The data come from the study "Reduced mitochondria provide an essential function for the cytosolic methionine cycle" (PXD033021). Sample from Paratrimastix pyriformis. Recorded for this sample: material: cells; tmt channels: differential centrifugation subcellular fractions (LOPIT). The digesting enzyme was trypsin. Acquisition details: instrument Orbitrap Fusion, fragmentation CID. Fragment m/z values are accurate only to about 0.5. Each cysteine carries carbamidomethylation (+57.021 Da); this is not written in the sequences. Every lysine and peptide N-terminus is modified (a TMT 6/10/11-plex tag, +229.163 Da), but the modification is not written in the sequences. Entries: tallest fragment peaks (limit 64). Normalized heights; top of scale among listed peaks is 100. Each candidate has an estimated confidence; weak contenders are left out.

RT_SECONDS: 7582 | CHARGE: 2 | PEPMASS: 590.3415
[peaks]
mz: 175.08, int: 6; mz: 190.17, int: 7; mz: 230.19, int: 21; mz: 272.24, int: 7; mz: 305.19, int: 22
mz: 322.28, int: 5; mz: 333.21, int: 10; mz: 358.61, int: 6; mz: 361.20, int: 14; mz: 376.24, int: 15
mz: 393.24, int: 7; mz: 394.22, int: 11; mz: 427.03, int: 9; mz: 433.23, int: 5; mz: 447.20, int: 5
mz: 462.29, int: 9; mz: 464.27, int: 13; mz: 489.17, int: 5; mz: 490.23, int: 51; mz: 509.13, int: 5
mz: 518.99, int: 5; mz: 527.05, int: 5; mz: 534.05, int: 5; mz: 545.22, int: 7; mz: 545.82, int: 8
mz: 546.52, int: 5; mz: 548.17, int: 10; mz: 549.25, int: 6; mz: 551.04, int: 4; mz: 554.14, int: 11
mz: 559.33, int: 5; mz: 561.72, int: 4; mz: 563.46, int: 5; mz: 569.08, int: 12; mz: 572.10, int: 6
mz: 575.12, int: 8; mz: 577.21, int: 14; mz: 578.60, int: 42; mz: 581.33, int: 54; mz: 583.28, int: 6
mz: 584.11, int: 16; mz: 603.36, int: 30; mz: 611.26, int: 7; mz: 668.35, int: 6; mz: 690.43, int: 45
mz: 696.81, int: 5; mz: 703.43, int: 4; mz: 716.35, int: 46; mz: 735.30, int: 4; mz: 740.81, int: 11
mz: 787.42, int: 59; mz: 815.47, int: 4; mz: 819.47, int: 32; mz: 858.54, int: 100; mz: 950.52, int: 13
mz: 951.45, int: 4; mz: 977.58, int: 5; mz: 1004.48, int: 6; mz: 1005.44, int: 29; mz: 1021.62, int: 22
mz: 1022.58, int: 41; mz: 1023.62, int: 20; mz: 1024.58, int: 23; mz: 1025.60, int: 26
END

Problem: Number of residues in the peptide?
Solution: 8 residues.

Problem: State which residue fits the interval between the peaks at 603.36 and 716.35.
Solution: For a gap of 112.99, the match is leucine or isoleucine (L/I), with residue mass 113.08.

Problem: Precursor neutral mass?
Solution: It is 1178.668 Da, since (m/z − 1.00728) × 2 gives that value.

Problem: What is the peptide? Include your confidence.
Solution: MELLAAFR (0.99)

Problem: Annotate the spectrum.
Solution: y1 at 175.08, y2-NH3 at 305.19, y2 at 322.28, a1 at 333.21, b1 at 361.20, y3-NH3 at 376.24, y3 at 393.24, y4-NH3 at 447.20, a2 at 462.29, y4 at 464.27, b2 at 490.23, y5-H2O at 559.33, y5 at 577.21, parent-H2O++ at 581.33, b3 at 603.36, y6 at 690.43, b4 at 716.35, b5 at 787.42, y7 at 819.47, b6 at 858.54, a7 at 977.58, b7 at 1005.44

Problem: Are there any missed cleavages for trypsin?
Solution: It has none.

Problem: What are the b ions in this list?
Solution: b1, b2, b3, b4, b5, b6 and b7.

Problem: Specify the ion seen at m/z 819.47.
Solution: The annotation at m/z 819.47 is y7, which stands for the last 7 residues (ELLAAFR), charge 1+.